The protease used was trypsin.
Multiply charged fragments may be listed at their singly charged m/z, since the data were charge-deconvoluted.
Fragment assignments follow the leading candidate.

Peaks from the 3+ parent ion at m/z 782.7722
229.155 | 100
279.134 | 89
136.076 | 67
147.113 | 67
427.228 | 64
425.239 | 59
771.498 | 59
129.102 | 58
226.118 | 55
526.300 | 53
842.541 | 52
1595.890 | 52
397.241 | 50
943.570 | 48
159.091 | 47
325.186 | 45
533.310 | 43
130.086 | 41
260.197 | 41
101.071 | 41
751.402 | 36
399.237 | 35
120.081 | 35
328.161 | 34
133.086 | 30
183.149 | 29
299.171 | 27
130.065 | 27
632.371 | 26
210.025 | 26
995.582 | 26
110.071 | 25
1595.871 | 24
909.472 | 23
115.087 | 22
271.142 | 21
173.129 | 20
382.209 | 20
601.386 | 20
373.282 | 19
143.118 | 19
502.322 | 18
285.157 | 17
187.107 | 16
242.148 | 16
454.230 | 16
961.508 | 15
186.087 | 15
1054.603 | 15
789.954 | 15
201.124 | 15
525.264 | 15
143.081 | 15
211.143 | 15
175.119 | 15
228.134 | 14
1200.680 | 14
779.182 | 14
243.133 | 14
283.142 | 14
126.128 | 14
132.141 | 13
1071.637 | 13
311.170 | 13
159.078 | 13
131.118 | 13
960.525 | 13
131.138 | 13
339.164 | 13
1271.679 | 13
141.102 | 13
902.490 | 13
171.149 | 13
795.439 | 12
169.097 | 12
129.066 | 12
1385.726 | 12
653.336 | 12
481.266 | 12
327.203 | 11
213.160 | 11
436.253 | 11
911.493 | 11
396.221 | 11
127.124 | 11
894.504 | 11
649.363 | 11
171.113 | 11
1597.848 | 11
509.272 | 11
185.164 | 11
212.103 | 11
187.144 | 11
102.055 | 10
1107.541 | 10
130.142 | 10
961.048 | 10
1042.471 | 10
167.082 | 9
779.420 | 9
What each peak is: 147.11 (y_1 +K); 260.20 (y_2 +L); 373.28 (y_3 +L); 187.14 (y_3²⁺); 502.32 (y_4 +E); 601.39 (y_5 +V); 771.50 (y_7 +GL); 842.54 (y_8 +A); 943.57 (y_9 +T); 1071.64 (y_10 +Q); 1200.68 (y_11 +E); 1595.89 (y_15); 960.53 (y_18²⁺ +VPQ); 143.08 (b_2 +AA); 271.14 (b_3 +Q); 328.16 (b_4 +G); 427.23 (b_5 +V); 526.30 (b_6 +V); 751.40 (b_8 +PQ); 129.10 (y_1-H2O); 130.09 (y_1-NH3); 1054.60 (y_10-NH3); 789.95 (y_15-NH3²⁺); 902.49 (y_17-NH3²⁺); 509.27 (b_6-NH3); 1385.73 (b_14-H2O); 115.09 (a_2); 399.24 (a_5); 242.15 (int. AGL); 285.16 (int. QGV); 299.17 (int. LNA); 325.19 (int. VPQ); 396.22 (int. PLNA); 436.25 (int. PQPL); 525.26 (int. PLNAE); 101.07 (immonium Q); 102.06 (immonium E)
Interpretation: AAQGVVPQPLNAEQTAGLVELLK (0.99)
PTMs: none
Chemical formula: C104H176N28O33
Error: -0.3 ppm
Matched intensity: 44%
Bonds covered: 16 of 22
Neutral mass: 2345.295 Da